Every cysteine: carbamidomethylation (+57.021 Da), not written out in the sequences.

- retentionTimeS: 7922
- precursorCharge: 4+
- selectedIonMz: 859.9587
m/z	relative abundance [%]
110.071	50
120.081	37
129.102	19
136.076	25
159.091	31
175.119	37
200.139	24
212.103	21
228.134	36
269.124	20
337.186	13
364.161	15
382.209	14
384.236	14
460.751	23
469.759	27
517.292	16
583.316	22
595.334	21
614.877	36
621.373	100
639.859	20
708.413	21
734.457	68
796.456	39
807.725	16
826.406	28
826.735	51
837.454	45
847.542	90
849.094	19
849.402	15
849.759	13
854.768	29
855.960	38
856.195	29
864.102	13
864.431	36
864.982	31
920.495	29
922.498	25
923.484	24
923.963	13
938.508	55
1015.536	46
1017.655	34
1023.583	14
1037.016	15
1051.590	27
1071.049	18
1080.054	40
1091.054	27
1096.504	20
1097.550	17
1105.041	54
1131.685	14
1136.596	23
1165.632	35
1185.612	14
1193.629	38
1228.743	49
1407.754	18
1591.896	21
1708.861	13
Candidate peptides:
  VRQPNLETINLEWDHPEHPNGILIGYILR, 99%
Elemental formula: C156H242N44O44 | Calculated mass: 3435.8052 Da | Mass error: +0.2 ppm | Matched intensity: 85% | Backbone bonds with an ion: 20 of 28 | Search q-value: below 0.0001 | Protein match: Neurofascin (Nfasc, Q810U3) | Protein positions: 833-861 | Protein's organism: Mus musculus | Residues the ladder does not order: V1-Q3, P4-N5, P16-H18, G25-L28
Explained peaks:
mz,ion
175.119,y1+
621.373,y5+
734.457,y6+
847.542,y7+
1017.655,y9+
1131.685,y10+
1228.743,y11+
614.877,y11++
1591.896,y14+
796.456,y14++
864.982,y15++
922.498,y16++
1015.536,y17++
1080.054,y18++
1136.596,y19++
1193.629,y20++
384.236,b3+
595.334,b5+
708.413,b6+
837.454,b7+
938.508,b8+
469.759,b8++
1051.590,b9+
1165.632,b10+
583.316,b10++
639.859,b11++
1407.754,b12+
1708.861,b14+
923.484,b15++
1105.041,b18++
826.406,b21+++
864.102,b22+++
855.960,y15-H2O++
1071.049,y18-H2O++
120.081,b2-NH3++
920.495,b8-H2O+
460.751,b8-H2O++
517.292,b9-H2O++
200.139,int(NL-CO)
212.103,int(PN)
228.134,int(NL)
269.124,int(PNG)
364.161,int(HPE)
382.209,int(PNGI)
110.071,H immonium
136.076,Y immonium
159.091,W immonium
826.735,b21+++ isotope
864.431,b22+++ isotope

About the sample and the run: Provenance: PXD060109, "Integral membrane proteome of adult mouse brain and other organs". The sample was prepared from Mus musculus. The sample: genotype: wild type; material: forebrain; extract: integral membrane fraction (carbonate-extracted); time: adult. Protein cleavage by trypsin.